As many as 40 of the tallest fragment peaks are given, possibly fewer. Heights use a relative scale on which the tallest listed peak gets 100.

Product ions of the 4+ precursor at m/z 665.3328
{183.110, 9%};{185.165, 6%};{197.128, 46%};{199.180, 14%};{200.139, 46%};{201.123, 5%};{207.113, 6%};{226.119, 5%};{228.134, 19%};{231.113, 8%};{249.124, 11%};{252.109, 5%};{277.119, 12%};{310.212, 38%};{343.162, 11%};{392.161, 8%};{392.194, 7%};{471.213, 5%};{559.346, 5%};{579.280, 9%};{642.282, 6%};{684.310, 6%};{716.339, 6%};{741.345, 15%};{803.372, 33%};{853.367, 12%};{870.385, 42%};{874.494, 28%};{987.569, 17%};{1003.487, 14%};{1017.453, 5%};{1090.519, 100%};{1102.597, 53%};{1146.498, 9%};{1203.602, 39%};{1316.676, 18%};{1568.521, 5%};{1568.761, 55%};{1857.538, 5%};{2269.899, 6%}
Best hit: WFHNGVEFEPVLISSLSHEMTAK
Assignment confidence: confident
PTMs: none
Formula: C122H180N30O35S
Calculated monoisotopic mass: 2657.2948 Da
Precursor error: +2.7 ppm
Cleavages seen: 13 of 22
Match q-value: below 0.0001
Neutral mass: 2657.302 Da
Fragment ions:
PV internal: 197.128
y2-H2O: 200.139
y2-NH3: 201.123
EF-CO internal: 249.124
HN internal: 252.109
EF internal: 277.119
PVL internal: 310.212
b3: 471.213
y5: 579.280
b5: 642.282
y6: 716.339
b6: 741.345
y7: 803.372
b7-NH3: 853.367
b7: 870.385
y9: 1003.487
b8: 1017.453
y10: 1090.519
b9: 1146.498
y11: 1203.602
y12: 1316.676
Another precursor seems to contribute: NLDLDSIIAEVK (2+), giving b2 228.134, b3 343.162, y5 559.346, y9 987.569, y10 1102.597

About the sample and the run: The sample was obtained from Schistosoma mansoni. Sample conditions: material: esophageal fragment; time: adult, 45 days after mouse infection. Digestion: trypsin.